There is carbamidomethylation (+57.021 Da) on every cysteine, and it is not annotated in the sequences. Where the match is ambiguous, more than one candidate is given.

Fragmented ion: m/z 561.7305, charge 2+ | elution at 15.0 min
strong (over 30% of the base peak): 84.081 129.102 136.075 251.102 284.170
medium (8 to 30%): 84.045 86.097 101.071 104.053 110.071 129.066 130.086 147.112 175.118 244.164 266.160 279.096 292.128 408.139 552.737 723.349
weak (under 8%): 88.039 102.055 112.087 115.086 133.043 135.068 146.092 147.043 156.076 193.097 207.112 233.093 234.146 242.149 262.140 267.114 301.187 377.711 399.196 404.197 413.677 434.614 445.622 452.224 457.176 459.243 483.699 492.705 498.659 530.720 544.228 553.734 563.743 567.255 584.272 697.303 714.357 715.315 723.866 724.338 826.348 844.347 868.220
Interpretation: DYEMNAN[Deamidated]HK [high, 95%]
Mass error: +1.5 ppm; Backbone bonds with an ion: 6 of 8; Precursor neutral mass: 1121.446 Da
Fragment annotation: a2 at 251.10; immonium Y at 136.08; immonium K-NH3 at 84.08; y1-H2O at 129.10; y2 at 284.17; y1 at 147.11; b2 at 279.10; immonium H at 110.07; y1-NH3 at 130.09; y2-H2O at 266.16; immonium E-H2O at 84.05; b3 at 408.14; immonium M at 104.05; immonium E at 102.06; y6 at 715.32; y7-H2O^2 at 413.68; y7-H2O at 826.35; a1 at 88.04; y5 at 584.27; y4-H2O at 452.22; y3 at 399.20; y5-NH3 at 567.26

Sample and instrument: The biological material was derived from Homo sapiens. Sample conditions: strain: K562; treatment: none (nuclear proteome); extract: nuclear extract, FASP digest; method: label-free, SAX fractionation; fraction: SAX pH 8. Digest: trypsin. Ions fragmented via HCD.